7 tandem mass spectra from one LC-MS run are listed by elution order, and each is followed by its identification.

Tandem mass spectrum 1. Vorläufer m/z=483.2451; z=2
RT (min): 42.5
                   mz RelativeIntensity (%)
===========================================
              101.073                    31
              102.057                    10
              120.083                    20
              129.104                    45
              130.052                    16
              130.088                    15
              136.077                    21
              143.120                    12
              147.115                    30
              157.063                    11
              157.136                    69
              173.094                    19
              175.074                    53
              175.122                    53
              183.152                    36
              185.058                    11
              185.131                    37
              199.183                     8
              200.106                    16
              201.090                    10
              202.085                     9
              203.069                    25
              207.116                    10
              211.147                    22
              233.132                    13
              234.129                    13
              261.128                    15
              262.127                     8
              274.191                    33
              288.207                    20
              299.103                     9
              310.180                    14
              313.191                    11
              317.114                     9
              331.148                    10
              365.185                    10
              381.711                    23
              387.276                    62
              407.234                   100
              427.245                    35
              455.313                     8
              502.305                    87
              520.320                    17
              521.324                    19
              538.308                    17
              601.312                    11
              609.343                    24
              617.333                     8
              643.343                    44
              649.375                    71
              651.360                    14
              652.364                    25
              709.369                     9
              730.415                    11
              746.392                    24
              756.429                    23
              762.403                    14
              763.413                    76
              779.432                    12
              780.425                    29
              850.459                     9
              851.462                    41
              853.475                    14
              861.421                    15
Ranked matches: {"DSNFDIVR": 0.99}
Measured neutral mass: 964.476 Da
Peak identities: 502.305: y4 | 763.413: y6 | 649.375: y5 | 387.276: y3 | 175.122: y1 | 175.074: a2 | 274.191: y2 | 203.069: b2 | 746.392: y6-17 | 120.083: Imm-F | 185.058: b2-18 | 850.459: y7 | 317.114: b3 | 299.103: b3-18
Likely interfering peptide: LAQMLPYK [z=2] - 147.115: y1 | 185.131: b2 | 310.180: y2 | 313.191: b3 | 407.234: y3 | 520.320: y4 | 651.360: y5

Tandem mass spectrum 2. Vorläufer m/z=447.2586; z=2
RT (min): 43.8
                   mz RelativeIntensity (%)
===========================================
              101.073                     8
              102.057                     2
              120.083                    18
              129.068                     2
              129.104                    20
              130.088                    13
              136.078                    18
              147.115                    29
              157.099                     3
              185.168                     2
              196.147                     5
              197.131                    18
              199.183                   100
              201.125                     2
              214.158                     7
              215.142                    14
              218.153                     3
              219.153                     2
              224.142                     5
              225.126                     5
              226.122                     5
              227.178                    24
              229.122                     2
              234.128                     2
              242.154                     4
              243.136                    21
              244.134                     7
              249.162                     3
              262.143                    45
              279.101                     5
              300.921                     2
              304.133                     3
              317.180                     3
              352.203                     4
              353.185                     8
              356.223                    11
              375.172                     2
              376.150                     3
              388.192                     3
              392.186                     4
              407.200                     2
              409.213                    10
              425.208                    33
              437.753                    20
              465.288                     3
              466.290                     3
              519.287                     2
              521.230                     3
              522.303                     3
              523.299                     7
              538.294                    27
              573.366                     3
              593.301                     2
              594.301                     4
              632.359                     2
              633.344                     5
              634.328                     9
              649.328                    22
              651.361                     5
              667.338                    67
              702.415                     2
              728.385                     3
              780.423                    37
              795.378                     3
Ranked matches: {"LLELYDK": 0.99}
Measured neutral mass: 892.503 Da
Peak identities: 199.183: a2 | 667.338: y5 | 262.143: y2 | 780.423: y6 | 425.208: y3 | 147.115: y1 | 538.294: y4 | 227.178: b2 | 649.328: y5-18 | 243.136: internal-LE | 129.104: y1-18 | 136.078: Imm-Y | 215.142: internal-LE-28 | 130.088: y1-17 | 356.223: b3 | 244.134: y2-18 | 225.126: internal-LE-18 | 279.101: internal-YD | 392.186: internal-LYD | 521.230: internal-ELYD | 407.200: y3-18 | 519.287: internal-LELY | 102.057: Imm-E

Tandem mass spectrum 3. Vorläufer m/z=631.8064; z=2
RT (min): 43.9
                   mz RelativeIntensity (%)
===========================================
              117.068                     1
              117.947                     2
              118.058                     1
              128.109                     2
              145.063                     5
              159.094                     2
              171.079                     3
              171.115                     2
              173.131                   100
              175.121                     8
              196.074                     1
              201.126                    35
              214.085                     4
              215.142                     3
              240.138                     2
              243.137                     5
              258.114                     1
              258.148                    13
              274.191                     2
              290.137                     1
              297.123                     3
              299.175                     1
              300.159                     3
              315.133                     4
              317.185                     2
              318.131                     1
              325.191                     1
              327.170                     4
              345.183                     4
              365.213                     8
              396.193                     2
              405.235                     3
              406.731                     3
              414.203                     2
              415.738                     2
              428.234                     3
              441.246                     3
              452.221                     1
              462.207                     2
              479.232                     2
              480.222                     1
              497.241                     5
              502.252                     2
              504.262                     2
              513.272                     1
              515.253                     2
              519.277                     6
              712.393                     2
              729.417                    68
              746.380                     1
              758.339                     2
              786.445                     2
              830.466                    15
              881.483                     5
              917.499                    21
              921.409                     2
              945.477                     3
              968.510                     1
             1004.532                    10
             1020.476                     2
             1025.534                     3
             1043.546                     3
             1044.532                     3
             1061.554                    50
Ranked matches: {"IEVYC(cam)YPYR": 0.90}
Measured neutral mass: 1261.598 Da
Peak identities: 175.121: y1 | 243.137: b2 | 215.142: a2 | 921.409: y6 | 1020.476: y7 | 758.339: y5
Likely interfering peptide: SLGSSTPINMVR [z=2] - 201.126: b2 | 258.148: b3 | 274.191: y2 | 345.183: b4 | 405.235: y3 | 519.277: y4 | 729.417: y6 | 830.466: y7 | 917.499: y8 | 1004.532: y9 | 1061.554: y10

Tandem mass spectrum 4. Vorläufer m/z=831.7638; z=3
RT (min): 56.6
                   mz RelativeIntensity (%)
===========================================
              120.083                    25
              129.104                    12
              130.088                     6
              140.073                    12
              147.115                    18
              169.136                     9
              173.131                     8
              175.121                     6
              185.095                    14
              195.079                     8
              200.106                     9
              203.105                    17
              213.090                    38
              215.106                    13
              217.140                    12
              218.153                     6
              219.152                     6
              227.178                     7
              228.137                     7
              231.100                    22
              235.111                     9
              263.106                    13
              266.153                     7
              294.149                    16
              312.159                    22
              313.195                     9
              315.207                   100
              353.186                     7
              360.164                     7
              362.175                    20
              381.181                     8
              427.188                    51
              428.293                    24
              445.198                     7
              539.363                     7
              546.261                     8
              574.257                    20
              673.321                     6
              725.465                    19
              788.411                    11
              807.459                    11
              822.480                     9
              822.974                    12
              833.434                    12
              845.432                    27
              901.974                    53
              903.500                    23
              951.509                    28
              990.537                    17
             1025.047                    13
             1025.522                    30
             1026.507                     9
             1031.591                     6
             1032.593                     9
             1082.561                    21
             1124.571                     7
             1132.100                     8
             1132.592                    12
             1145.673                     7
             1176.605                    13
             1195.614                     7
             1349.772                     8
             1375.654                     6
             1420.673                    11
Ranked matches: {"ETVDFVLNFDDTDKEPTVLPAK": 0.99}
Measured neutral mass: 2492.270 Da
Peak identities: 315.207: y3 | 901.974: y16^2 | 427.188: b4-18 | 213.090: b2-18 | 951.509: y17^2 | 845.432: y15^2 | 120.083: Imm-F | 428.293: y4 | 312.159: b3-18 | 231.100: b2 | 1082.561: y19^2 | 574.257: b5-18 | 362.175: internal-VDF | 725.465: y7 | 147.115: y1 | 203.105: a2 | 215.106: internal-VD | 1025.047: y18^2 | 263.106: internal-DF | 129.104: y1-18 | 1132.592: y20^2 13C | 788.411: y14^2 | 235.111: internal-DF-28 | 1132.100: y20^2 | 445.198: b4 | 228.137: internal-LN | 218.153: y2 | 130.088: y1-17

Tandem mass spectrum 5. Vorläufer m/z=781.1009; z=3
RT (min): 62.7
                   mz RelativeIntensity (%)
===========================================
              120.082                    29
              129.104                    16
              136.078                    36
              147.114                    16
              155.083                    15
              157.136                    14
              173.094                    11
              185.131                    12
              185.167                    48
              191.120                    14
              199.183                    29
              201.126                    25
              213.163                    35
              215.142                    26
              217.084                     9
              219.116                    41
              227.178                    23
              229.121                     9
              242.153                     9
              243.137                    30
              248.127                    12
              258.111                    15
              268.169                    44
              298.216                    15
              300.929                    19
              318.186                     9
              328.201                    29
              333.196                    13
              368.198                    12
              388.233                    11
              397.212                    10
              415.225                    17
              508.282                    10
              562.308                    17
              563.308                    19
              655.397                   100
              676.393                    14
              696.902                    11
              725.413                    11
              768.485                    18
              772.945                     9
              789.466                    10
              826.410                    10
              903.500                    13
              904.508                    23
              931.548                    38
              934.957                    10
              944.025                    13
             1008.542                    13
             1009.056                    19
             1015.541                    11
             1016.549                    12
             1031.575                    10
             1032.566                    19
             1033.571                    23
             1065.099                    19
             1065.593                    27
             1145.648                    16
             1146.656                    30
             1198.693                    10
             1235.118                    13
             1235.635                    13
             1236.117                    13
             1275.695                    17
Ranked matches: {"AFVPGNVITDEPGIYLPGIGGVR": 0.90}
Measured neutral mass: 2340.281 Da
Peak identities: 655.397: y7 | 268.169: internal-PGI | 219.116: b2 | 931.548: y9 | 136.078: Imm-Y | 328.201: y7^2 | 120.082: Imm-F | 768.485: y8 | 191.120: a2 | 368.198: internal-VPGN | 388.233: y4 | 1198.693: y12 | 397.212: internal-EPGI | 318.186: b3

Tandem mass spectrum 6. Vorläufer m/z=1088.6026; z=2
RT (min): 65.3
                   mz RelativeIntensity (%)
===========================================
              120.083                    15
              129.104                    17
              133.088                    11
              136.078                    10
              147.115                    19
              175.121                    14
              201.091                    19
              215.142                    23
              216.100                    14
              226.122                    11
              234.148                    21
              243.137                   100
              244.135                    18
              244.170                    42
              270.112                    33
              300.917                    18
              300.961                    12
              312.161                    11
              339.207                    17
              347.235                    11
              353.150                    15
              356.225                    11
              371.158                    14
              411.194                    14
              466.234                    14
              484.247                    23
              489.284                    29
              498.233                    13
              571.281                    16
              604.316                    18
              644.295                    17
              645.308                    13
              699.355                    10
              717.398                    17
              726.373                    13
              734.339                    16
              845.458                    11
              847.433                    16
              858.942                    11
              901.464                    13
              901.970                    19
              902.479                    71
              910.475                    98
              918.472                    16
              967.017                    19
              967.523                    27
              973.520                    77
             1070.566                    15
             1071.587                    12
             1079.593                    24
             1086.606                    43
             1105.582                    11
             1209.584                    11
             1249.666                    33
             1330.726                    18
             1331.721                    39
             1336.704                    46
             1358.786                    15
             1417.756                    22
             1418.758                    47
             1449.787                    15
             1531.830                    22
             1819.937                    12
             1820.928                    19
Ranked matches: {"ELSFLLDMRPQSLGELLSK": 0.90}
Measured neutral mass: 2175.191 Da
Peak identities: 243.137: b2 | 967.523: y17^2 | 1079.593: prec-18^2 | 215.142: a2 | 234.148: y2 | 147.115: y1 | 129.104: y1-18 | 120.083: Imm-F | 312.161: b3-18 | 347.235: y3 | 1105.582: b9 | 858.942: b15^2

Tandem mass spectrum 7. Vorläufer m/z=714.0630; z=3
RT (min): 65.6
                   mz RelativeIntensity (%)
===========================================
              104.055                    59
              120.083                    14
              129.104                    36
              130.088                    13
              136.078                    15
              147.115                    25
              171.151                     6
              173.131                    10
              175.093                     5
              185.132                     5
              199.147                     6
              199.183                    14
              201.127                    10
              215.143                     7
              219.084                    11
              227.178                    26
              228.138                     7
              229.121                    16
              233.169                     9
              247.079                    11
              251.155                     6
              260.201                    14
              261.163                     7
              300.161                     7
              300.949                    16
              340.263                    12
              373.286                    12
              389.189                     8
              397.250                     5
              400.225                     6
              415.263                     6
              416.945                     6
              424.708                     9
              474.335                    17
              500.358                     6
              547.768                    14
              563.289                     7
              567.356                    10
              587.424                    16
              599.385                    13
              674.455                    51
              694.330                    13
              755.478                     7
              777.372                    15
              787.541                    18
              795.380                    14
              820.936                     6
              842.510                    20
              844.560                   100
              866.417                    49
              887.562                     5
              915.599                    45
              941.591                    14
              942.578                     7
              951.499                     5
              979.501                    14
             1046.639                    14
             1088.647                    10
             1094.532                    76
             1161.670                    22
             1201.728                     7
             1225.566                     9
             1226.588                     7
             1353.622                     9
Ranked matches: {"KVGDYMTAIDMAGLSLTLIK": 0.99}
Measured neutral mass: 2139.167 Da
Peak identities: 844.560: y8 | 1094.532: b10 | 104.055: Imm-M | 674.455: y6 | 866.417: b8 | 915.599: y9 | 129.104: y1-18 | 227.178: internal-LI | 147.115: y1 | 1161.670: y11 | 787.541: y7 | 474.335: y4 | 587.424: y5 | 229.121: internal-ID | 777.372: b15^2 | 136.078: Imm-Y | 979.501: b9 | 199.183: internal-LI-28 | 547.768: b10^2 | 795.380: b7 | 1046.639: y10 | 260.201: y2 | 694.330: b6 | 130.088: y1-17 | 373.286: y3 | 247.079: internal-DM | 219.084: internal-DM-28 | 201.127: internal-LS | 173.131: internal-LS-28 | 424.708: b8-18^2 | 1353.622: b13 | 1225.566: b11 | 389.189: b7-18^2 | 563.289: b5 | 215.143: internal-LT | 300.161: internal-AID | 415.263: internal-LSLT | 400.225: b4 | 185.132: internal-AI

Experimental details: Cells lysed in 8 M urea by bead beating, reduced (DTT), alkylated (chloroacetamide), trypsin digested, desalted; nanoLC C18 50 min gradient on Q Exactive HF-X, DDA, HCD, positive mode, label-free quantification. Conditions of this sample: material: bacterial cells; medium: meat simulation medium; time: exponential growth phase. The peptides result from digestion with trypsin. The instrument in this experiment was Q Exactive HF-X; ions were fragmented by HCD.